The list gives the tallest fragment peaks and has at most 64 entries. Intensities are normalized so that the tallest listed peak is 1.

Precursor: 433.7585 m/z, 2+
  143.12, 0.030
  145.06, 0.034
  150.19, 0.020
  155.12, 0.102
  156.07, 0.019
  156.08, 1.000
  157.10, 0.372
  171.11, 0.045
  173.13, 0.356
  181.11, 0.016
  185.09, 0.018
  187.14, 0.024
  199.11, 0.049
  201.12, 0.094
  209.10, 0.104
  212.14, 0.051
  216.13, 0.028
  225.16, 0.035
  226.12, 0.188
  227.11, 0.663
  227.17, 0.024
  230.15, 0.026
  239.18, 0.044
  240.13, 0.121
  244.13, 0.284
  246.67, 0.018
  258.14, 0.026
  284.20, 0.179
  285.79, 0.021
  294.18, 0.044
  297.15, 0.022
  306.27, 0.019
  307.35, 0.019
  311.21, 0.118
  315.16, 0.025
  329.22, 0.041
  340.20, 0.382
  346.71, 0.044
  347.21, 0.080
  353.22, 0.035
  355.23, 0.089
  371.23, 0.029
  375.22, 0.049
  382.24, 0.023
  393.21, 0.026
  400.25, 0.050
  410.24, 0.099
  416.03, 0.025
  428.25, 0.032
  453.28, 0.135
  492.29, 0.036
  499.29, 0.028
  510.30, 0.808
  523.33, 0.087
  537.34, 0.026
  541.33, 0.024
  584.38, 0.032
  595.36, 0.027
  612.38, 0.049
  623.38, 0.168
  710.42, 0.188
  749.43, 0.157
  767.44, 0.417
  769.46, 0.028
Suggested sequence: VGSLGLLAH
Match confidence: 99%
Modifications: none; Calculated mass: 865.5022 Da; Mass error: +0.3 ppm; Backbone bonds with an ion: 8 of 8; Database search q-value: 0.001; Protein: Golgin A3 (Golga3, D3ZLD5); Location: 223-231; Protein's organism: Rattus norvegicus; Neutral mass: 865.502 Da; Specificity: one end was not made by the enzyme; Residues the ladder does not order: none
Fragment assignments:
143.12,int(LG-CO)
145.06,int(GS)
156.08,y1
157.10,b2
171.11,int(LG)
173.13,int(SL-CO)
201.12,int(SL)
209.10,y2-H2O
216.13,a3
226.12,b3-H2O
227.11,y2
227.17,int(LL)
240.13,int(GSL-H2O)
244.13,b3
258.14,int(GSL)
284.20,int(LGL)
315.16,int(GSLG)
340.20,y3
346.71,y7-H2O++
355.23,int(GLLA)
371.23,int(SLGL)
375.22,y8-H2O++
453.28,y4
510.30,y5
623.38,y6
710.42,y7
749.43,y8-H2O
767.44,y8

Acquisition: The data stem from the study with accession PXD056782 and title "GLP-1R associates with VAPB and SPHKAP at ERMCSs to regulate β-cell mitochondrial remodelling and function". The sample was prepared from Rattus norvegicus. Conditions of this sample: material: beta cell line (insulinoma cells); extract: anti-FLAG co-immunoprecipitate, on-bead tryptic digest. The peptides result from digestion with trypsin. Fragmentation: HCD; instrument: Q Exactive.